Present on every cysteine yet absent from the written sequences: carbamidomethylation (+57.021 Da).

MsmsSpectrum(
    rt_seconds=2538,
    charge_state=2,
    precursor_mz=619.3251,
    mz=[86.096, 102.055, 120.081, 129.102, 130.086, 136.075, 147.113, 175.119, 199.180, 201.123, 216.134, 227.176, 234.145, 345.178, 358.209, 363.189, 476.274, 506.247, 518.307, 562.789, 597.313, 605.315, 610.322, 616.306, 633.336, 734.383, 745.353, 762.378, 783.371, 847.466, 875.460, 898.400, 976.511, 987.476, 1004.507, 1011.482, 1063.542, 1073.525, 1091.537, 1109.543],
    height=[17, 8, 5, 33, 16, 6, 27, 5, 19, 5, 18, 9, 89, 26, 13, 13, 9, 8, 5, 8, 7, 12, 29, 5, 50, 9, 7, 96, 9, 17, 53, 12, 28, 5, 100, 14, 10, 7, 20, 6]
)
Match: RLTFDEIQ[Deamidated]SK
Confidence in the match: 99%
PTMs: deamidation on Q8 | Theoretical neutral mass: 1236.6350 Da
Ions assigned: 86.096 = imm L/I, 102.055 = imm E, 120.081 = imm F, 129.102 = y1-H2O, 130.086 = y1-NH3, 147.113 = y1, 216.134 = y2-H2O, 234.145 = y2, 345.178 = y3-H2O, 363.189 = y3, 476.274 = y4, 518.307 = b4, 605.315 = y5, 610.322 = precursor-H2O²⁺, 616.306 = b5-NH3, 633.336 = b5, 734.383 = a6, 745.353 = b6-NH3, 762.378 = b6, 847.466 = a7, 875.460 = b7, 976.511 = a8, 987.476 = b8-NH3, 1004.507 = b8, 1063.542 = y9-H2O, 1073.525 = b9-H2O, 1091.537 = b9

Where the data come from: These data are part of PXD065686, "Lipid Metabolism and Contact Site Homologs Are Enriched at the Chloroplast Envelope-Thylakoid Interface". Species: Lathyrus oleraceus. Sample conditions: material: chloroplast membrane fraction; extract: sucrose gradient membrane fraction, in-gel tryptic digest. Cleavage enzyme: trypsin. Run on Orbitrap Eclipse.